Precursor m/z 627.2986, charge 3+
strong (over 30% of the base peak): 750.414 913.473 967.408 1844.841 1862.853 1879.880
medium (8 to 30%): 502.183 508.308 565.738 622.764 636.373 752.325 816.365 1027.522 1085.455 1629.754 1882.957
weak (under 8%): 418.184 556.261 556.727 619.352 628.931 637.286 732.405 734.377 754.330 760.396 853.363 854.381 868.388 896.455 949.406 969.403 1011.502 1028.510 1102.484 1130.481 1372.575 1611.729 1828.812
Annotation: y3 at 508.308, y4 at 636.373, y5 at 750.414, y6 at 913.473, y7 at 1027.522, y13 at 1629.754, b6 at 637.286, b7 at 752.325, b8 at 853.363, b9 at 967.408, b10 at 1130.481, b10^2 at 565.738, b11^2 at 622.764, b12 at 1372.575, y4-NH3 at 619.352, y6-NH3 at 896.455, y13-H2O at 1611.729, b8-H2O^2 at 418.184, b9-H2O at 949.406, b10-H2O^2 at 556.727, a10 at 1102.484, precursor at 1879.880
Call: IHPSDSDTNYNQK[+86.0368]FK (prob. 90%)
Modifications: hydroxyisobutyrylation on K13
Mass error: -0.4 ppm
Bonds covered: 8 of 14
Observed mass: 1878.874 Da

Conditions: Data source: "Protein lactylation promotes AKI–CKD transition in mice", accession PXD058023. Sample source (organism): Mus musculus. Sample conditions: material: kidney. For digestion, trypsin was used. The experiment used timsTOF Pro as its mass spectrometer. Fragment m/z values are singly charged equivalents where a charge could be assigned, and as recorded otherwise.